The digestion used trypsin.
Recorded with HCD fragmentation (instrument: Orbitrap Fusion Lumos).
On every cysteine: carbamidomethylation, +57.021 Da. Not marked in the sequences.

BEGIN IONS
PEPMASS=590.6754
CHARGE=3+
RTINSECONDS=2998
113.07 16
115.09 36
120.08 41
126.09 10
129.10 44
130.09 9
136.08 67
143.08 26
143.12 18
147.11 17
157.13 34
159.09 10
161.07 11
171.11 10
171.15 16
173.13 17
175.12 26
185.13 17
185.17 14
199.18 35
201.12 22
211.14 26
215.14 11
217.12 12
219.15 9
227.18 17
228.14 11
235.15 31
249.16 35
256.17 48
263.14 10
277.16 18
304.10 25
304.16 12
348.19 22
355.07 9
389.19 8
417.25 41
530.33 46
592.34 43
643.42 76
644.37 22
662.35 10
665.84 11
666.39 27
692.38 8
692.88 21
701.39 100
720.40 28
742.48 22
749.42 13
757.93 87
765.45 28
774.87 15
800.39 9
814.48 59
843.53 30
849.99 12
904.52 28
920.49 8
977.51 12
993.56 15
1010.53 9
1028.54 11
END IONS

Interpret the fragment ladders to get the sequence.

The uncharged mass of the precursor at m/z 590.6754 (3+) is 1769.004 Da.

y ladder (C-terminus first), start = water + proton (19.018):
y1 175.12: +156.10 = R
y2 304.16: +129.04 = E
y3 417.25: +113.09 = L/I
y4 530.33: +113.08 = L/I
y5 643.42: +113.09 = L/I
y6 742.48: +99.06 = V
y7 843.53: +101.05 = T
Intact peptide (MH+) less the final y ion: 926.48 = a gap of unknown composition

b ions, from the N-terminus, starting at a proton (1.007):
b2 143.08: +142.07 = a gap consistent with A + A
b3 256.17: +113.09 = L/I
b? 1028.54: +772.37 = a gap of unknown composition

The complement of y 843.53 lies 671.32 from b 256.17: a gap of unknown composition

What the steps support is [gap 142.07]L[gap 671.32]TVLLLER; they leave the rest open. L = Leu or Ile.

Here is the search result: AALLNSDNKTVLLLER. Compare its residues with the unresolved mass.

142.07 Da is AA, whose residues add up to 142.074.
671.32 Da is LNSDNK, whose residues add up to 671.324.
Total: 1769.005 Da calculated, 1769.004 Da from the precursor.

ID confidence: 99%
Fragment annotation:
115.09 → a_2
143.08 → b_2
157.13 → AL-28 internal
173.13 → TV-28 internal
175.12 → y_1
185.13 → AL internal
199.18 → LL-28 internal
201.12 → TV internal
227.18 → LL internal
228.14 → LN internal
256.17 → b_3
304.16 → y_2
417.25 → y_3
530.33 → y_4
592.34 → y_10-17^2
643.42 → y_5
644.37 → y_11^2
692.38 → y_12-18^2
692.88 → y_12-17^2
701.39 → y_12^2
742.48 → y_6
749.42 → y_13-17^2
757.93 → y_13^2
814.48 → y_14^2
843.53 → y_7
849.99 → y_15^2
1010.53 → b_10-18
1028.54 → b_10